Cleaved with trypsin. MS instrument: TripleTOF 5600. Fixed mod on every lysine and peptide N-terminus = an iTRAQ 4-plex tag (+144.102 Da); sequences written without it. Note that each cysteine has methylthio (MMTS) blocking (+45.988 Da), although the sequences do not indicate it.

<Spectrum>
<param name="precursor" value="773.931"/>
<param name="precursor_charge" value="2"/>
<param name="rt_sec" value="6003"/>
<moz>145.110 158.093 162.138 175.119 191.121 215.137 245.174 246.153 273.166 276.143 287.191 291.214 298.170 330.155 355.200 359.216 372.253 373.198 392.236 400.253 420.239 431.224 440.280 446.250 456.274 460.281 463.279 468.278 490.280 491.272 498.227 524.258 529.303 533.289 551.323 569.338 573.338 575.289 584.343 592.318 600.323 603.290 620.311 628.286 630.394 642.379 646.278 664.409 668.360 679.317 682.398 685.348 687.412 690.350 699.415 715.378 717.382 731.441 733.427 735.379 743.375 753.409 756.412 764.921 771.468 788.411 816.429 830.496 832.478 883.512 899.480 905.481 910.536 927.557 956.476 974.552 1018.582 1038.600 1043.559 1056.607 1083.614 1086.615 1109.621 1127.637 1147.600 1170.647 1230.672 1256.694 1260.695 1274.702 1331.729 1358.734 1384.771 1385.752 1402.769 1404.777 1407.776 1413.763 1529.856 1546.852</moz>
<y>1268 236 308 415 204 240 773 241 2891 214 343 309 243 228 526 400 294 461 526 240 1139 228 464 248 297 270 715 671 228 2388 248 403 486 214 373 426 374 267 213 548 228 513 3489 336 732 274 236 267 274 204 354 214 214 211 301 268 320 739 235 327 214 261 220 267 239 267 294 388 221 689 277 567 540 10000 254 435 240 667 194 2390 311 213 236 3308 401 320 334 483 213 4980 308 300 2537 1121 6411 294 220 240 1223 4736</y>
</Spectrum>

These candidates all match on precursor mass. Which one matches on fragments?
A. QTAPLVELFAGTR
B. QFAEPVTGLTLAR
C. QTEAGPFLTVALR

B
Matches (b and y ions) = 4 for A, 16 for B and 3 for C.

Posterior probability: 0.99
Labelled peaks:
145.110,cleaved tag
158.093,y1-NH3
175.119,y1
215.137,internal LT
245.174,a1
246.153,y2
273.166,b1
392.236,a2
420.239,b2
460.281,y4
463.279,a3
468.278,internal PVTGL
491.272,b3
592.318,a4
603.290,b4-NH3
620.311,b4
630.394,y6
717.382,b5
731.441,y7
764.921,parent-H2O++
816.429,b6
830.496,y8
899.480,b7-H2O
910.536,y9-NH3
927.557,y9
956.476,b8-H2O
1038.600,y10-H2O
1056.607,y10
1109.621,y11-H2O
1127.637,y11
1170.647,b10-H2O
1256.694,y12-H2O
1274.702,y12